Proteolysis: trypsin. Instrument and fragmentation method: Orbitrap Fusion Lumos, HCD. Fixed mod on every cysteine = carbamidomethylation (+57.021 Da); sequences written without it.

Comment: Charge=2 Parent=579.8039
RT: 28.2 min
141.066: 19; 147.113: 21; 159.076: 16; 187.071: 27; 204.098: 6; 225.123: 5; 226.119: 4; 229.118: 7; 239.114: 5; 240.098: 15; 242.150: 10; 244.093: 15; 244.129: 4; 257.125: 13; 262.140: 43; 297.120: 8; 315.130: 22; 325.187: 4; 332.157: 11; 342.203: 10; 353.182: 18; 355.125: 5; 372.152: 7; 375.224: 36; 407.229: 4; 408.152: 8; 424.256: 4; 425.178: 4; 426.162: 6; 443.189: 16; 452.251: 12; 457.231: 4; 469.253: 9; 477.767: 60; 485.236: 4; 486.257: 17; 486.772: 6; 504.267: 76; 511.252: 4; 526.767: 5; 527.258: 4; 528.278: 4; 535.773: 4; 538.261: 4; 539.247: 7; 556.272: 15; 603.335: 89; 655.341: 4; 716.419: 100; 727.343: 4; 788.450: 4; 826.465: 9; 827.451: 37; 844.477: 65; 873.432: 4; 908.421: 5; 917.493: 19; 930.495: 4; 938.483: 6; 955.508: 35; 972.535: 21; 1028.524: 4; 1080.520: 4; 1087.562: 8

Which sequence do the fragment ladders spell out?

With a charge of 2+, the precursor at m/z 579.8039 amounts to 1157.593 Da as a neutral molecule.

Beginning at water plus a proton (19.018), read the y ions from the C-terminus:
y1 147.113: +128.095 = K
y2 262.140: +115.027 = D
y3 375.224: +113.084 = L/I
y4 504.267: +129.043 = E
y5 603.335: +99.068 = V
y6 716.419: +113.084 = L/I
y7 844.477: +128.058 = Q
y8 972.535: +128.058 = Q
y9 1087.562: +115.027 = D
Gap from the last y ion to MH+: 71.04 = A

b series, reading in from the N-terminus, initial value a proton (1.007):
b(n) 187.071: +186.064 = possibly W, or A + D, or E + G
b(n) 315.130: +128.059 = Q
b(n) 443.189: +128.059 = Q
b(n) 556.272: +113.083 = L/I
b(n) 655.341: +99.069 = V

Sequence matched: ADQQLVEIDK (theoretical mass 1157.593 Da). The masses do not tell L from I, so that choice is not read from the ladders.

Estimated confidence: 0.99
Annotation: y1+ 147.11 | a2+ 159.08 | b2+ 187.07 | int(VE) 229.12 | int(QL) 242.15 | int(DQ) 244.09 | y2-H2O+ 244.13 | int(QQ) 257.13 | y2+ 262.14 | b3-H2O+ 297.12 | b3+ 315.13 | int(LVE) 342.20 | int(DQQ) 372.15 | y3+ 375.22 | b4-H2O+ 425.18 | b4-NH3+ 426.16 | b4+ 443.19 | int(VEID) 457.23 | y8-H2O++ 477.77 | int(DQQL) 485.24 | y4-H2O+ 486.26 | y8++ 486.77 | y4+ 504.27 | a5+ 528.28 | y9-NH3++ 535.77 | b5-H2O+ 538.26 | b5-NH3+ 539.25 | b5+ 556.27 | y5+ 603.34 | b6+ 655.34 | y6+ 716.42 | y7-H2O+ 826.47 | y7-NH3+ 827.45 | y7+ 844.48 | y8-NH3+ 955.51 | y8+ 972.54 | y9+ 1087.56